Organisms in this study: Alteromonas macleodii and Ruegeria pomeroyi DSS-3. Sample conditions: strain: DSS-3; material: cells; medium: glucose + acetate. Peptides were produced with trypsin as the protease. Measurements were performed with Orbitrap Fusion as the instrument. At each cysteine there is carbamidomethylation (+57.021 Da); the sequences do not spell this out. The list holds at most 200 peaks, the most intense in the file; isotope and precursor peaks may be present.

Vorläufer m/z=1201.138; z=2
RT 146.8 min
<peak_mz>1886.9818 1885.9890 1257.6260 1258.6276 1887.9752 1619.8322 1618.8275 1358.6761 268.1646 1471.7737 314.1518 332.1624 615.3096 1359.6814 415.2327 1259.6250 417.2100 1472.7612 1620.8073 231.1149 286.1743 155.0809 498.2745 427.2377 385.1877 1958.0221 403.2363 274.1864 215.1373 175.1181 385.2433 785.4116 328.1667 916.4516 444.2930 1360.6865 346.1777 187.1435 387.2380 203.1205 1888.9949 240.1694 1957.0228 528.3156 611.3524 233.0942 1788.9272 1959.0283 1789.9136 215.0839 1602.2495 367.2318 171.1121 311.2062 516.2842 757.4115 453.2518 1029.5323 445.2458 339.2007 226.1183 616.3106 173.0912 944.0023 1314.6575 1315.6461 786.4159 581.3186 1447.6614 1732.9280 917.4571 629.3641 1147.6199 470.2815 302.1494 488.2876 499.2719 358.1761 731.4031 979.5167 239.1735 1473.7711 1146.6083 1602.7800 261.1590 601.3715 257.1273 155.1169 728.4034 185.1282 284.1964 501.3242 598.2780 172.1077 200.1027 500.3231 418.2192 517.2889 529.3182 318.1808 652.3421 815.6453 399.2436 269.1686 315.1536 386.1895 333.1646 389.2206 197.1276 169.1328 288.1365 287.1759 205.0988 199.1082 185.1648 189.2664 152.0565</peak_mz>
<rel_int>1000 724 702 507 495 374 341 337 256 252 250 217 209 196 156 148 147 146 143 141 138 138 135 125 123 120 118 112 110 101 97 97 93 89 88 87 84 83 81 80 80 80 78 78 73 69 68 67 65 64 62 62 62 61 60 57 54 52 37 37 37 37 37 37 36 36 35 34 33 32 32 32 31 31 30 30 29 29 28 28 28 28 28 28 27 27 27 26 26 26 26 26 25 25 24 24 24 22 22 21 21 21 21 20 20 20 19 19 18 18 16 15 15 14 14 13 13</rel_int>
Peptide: VMTIAPGIFLTPMLMGLPDEVR, 0.99
Mods: none | Molecular formula: C109H181N25O29S3 | Theoretical neutral mass: 2400.2619 Da | Bond coverage: 15 of 21 | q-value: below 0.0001 | Protein: 3-hydroxyacyl-CoA dehydrogenase, type II (SPO2487, Q5LQK2) | Measured neutral mass: 2400.261 Da | Stretches of unproven order: V1-M2, G7-I8, P12-M13, G16-L17, P18-E20
What each peak is:
y17 13C: 1886.9818
y17: 1885.9890
y11: 1257.6260
y11 13C: 1258.6276
y17 13C2: 1887.9752
y14 13C: 1619.8322
y14: 1618.8275
y12: 1358.6761
internal-PGI: 268.1646
y13: 1471.7737
b3-18: 314.1518
b3: 332.1624
y5: 615.3096
y12 13C: 1359.6814
internal-PGIF: 415.2327
y11 13C2: 1259.6250
b2: 231.1149
internal-TIA: 286.1743
internal-PG: 155.0809
b5-18: 498.2745
b4-18: 427.2377
y18 13C: 1958.0221
y2: 274.1864
internal-TI: 215.1373
y1: 175.1181
y7: 785.4116
internal-MTI-18: 328.1667
y8: 916.4516
y12 13C2: 1360.6865
internal-MTI: 346.1777
internal-TI-28: 187.1435
a2: 203.1205
y18: 1957.0228
internal-PGIFL: 528.3156
internal-MT: 233.0942
y16: 1788.9272
y18 13C2: 1959.0283
internal-MT-18: 215.0839
internal-GI: 171.1121
b5: 516.2842
y9: 1029.5323
b4: 445.2458
internal-IAPG: 339.2007
internal-APG: 226.1183
y5 13C: 616.3106
y7 13C: 786.4159
y8 13C: 917.4571
internal-PGIFLT: 629.3641
internal-LMG: 302.1494
a5: 488.2876
internal-IF: 261.1590
internal-IA: 185.1282
y5-17: 598.2780
b5 13C: 517.2889
internal-PGIFL 13C: 529.3182
internal-GIF: 318.1808
b7-18: 652.3421
internal-PGI 13C: 269.1686
b3-18 13C: 315.1536
b3 13C: 333.1646
internal-TI-18: 197.1276
internal-TIA 13C: 287.1759
internal-MT-28: 205.0988
internal-TP: 199.1082